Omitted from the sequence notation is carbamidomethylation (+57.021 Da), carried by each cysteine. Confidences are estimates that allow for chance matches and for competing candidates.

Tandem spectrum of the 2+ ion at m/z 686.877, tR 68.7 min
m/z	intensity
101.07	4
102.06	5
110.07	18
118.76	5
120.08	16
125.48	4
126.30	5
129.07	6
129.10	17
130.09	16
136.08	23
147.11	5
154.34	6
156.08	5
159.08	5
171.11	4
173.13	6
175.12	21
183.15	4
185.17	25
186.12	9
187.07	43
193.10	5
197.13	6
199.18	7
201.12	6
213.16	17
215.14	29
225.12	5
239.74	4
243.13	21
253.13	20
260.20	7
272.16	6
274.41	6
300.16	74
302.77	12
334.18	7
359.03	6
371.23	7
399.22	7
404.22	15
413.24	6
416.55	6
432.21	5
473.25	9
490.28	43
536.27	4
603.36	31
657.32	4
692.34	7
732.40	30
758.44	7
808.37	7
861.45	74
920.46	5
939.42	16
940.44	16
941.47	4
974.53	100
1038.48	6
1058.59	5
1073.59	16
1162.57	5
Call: GELVLEELPFAR
Confidence: almost certain, 99%
Calculated mass: 1371.7398 Da | Matched intensity: 63% | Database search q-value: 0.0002
Peak labels:
| m/z | ion |
|---|---|
| 175.12 | y1 |
| 490.28 | y4 |
| 603.36 | y5 |
| 732.40 | y6 |
| 861.45 | y7 |
| 974.53 | y8 |
| 1073.59 | y9 |
| 187.07 | b2 |
| 300.16 | b3 |
| 399.22 | b4 |
| 473.25 | y4-NH3 |
| 159.08 | a2 |
| 272.16 | a3 |
| 371.23 | a4 |
| 185.17 | int(LV-CO) |
| 213.16 | int(LV) |
| 215.14 | int(EL-CO) |
| 225.12 | int(EL-H2O) |
| 243.13 | int(EL) |
| 102.06 | E immonium |
| 120.08 | F immonium |

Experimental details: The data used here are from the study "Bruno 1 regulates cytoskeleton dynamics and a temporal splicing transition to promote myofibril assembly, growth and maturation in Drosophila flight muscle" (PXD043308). This sample is of Drosophila melanogaster origin. Recorded for this sample: material: flight muscle. The peptides come from proteins digested with trypsin. Instrument and fragmentation method: Q Exactive HF, HCD.